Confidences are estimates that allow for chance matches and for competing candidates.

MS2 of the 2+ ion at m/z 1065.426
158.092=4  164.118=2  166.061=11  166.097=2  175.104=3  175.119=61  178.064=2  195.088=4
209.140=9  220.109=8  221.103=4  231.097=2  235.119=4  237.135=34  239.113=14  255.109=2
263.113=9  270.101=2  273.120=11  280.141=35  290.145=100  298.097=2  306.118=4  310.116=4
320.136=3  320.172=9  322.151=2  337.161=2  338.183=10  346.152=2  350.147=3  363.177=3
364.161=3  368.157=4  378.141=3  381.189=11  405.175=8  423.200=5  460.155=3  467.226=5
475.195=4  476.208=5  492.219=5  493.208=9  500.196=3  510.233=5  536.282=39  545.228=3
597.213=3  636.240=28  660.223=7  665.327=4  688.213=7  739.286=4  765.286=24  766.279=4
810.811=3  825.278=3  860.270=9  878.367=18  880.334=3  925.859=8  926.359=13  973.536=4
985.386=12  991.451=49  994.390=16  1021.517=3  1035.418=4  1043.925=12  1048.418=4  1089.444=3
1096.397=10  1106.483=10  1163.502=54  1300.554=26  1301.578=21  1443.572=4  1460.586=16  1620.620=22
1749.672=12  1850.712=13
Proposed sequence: (+43.01)-VHTEC(+57.02)C(+57.02)HGDLLEC(+57.02)ADDR, probability 90%
Mods: carbamylation on the N-terminus, carbamidomethylation on C5, carbamidomethylation on C6 and carbamidomethylation on C13
Theoretical neutral mass: 2128.8361 Da
Explained intensity: 68%
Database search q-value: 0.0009
Organism: Homo sapiens
Neutral mass: 2128.837 Da
Assigned peaks:
| m/z | ion |
|---|---|
| 175.119 | y1 |
| 290.145 | y2 |
| 405.175 | y3 |
| 476.208 | y4 |
| 636.240 | y5 |
| 765.286 | y6 |
| 878.367 | y7 |
| 991.451 | y8 |
| 1106.483 | y9 |
| 1163.502 | y10 |
| 1300.554 | y11 |
| 1460.586 | y12 |
| 1620.620 | y13 |
| 810.811 | y13++ |
| 1749.672 | y14 |
| 1850.712 | y15 |
| 925.859 | y15++ |
| 994.390 | y16++ |
| 280.141 | b2 |
| 381.189 | b3 |
| 510.233 | b4 |
| 158.092 | y1-NH3 |
| 273.120 | y2-NH3 |
| 1089.444 | y9-NH3 |
| 545.228 | y9-NH3++ |
| 1443.572 | y12-NH3 |
| 985.386 | y16-H2O++ |
| 363.177 | b3-H2O |
| 492.219 | b4-H2O |
| 195.088 | internal-HG |
| 221.103 | internal-HT-H2O |
| 231.097 | internal-TE |
| 239.113 | internal-HT |
| 270.101 | internal-C(+57.02)H-CO |
| 298.097 | internal-C(+57.02)H |
| 310.116 | internal-HGD |
| 350.147 | internal-HTE-H2O |
| 368.157 | internal-HTE |
| 423.200 | internal-HGDL |
| 926.359 | y15++ 13C |

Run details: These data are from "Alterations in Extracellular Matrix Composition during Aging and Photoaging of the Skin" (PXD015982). Species of origin: Homo sapiens. The study examines how intrinsic aging and photoaging change the proteomic composition of the human dermal extracellular matrix. Skin from six donors in two groups (likely young and aged) was sampled at the hip, the inner arm (sun-protected) and the forearm (sun-exposed). Each sample was split into sequential cellular, soluble ECM and insoluble ECM fractions, which were analysed separately. Sample details: material: skin, forearm (sun-exposed); extract: cellular fraction (NaCl/CHAPS). enzyme=trypsin. The peptides were measured on LTQ Orbitrap Velos.